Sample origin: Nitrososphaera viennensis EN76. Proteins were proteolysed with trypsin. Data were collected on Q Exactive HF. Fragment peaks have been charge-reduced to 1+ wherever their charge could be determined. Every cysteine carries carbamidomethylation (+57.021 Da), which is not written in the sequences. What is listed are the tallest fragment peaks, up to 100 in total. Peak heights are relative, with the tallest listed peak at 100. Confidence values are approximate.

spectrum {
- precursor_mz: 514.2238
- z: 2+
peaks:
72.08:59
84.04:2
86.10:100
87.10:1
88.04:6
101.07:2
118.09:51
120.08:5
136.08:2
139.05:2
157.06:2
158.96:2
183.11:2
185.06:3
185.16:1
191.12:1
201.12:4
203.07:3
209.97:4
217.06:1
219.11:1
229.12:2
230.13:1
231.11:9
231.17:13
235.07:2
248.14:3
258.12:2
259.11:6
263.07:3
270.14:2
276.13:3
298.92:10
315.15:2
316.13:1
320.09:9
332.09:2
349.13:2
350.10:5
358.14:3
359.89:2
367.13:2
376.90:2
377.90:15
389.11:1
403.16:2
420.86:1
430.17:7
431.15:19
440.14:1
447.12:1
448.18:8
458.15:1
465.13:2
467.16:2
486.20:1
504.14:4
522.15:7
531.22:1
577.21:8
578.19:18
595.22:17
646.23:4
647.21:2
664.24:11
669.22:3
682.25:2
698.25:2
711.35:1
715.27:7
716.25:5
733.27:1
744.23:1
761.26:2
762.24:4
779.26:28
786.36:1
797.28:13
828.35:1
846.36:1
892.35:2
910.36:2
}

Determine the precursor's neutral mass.
By the relation M = (m/z − 1.00728) × 2, M is 1026.433 Da.

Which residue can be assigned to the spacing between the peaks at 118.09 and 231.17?
The spacing comes out at 113.08. That corresponds to leucine or isoleucine (L/I), residue mass 113.08.

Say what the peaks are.
y1 (118.09) | y2 (231.17) | b2 (276.13) | b4 (448.18) | b5 (595.22) | b6 (682.25) | b7 (797.28) | b8 (910.36) | b2-H2O (258.12) | b2-NH3 (259.11) | b3-H2O (315.15) | b3-NH3 (316.13) | b4-H2O (430.17) | b4-NH3 (431.15) | b5-CH4SO (531.22) | b5-H2O (577.21) | b5-NH3 (578.19) | b6-H2O (664.24) | b7-CH4SO (733.27) | b7-H2O (779.26) | b8-CH4SO (846.36) | b8-H2O (892.35) | a1 (101.07) | a2 (248.14) | int(SD-H2O) (185.06) | int(DL-CO) (201.12) | int(SD) (203.07) | int(M[+15.9949]S-H2O) (217.06) | int(DL) (229.12) | int(M[+15.9949]S) (235.07) | int(DM[+15.9949]) (263.07) | int(GDM[+15.9949]) (320.09) | int(DM[+15.9949]S-H2O) (332.09) | int(DM[+15.9949]S) (350.10) | int(DM[+15.9949]SD) (465.13) | int(FGDM[+15.9949]) (467.16) | V immonium (72.08) | Q-NH3 immonium (84.04) | L/I immonium (86.10) | D immonium (88.04) | F immonium (120.08)

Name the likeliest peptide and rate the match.
QFGDM[+15.9949]SDLV
Confidence in the match: 0.99
Other contenders: none close

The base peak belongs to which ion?
m/z 86.10 represents L/I immonium, namely the immonium ion of leucine or isoleucine.

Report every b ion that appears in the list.
b2, b4, b5, b6, b7 and b8.

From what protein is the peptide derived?
Uncharacterized protein (NVIE_025910, A0A060HUX3), residues 180 to 188.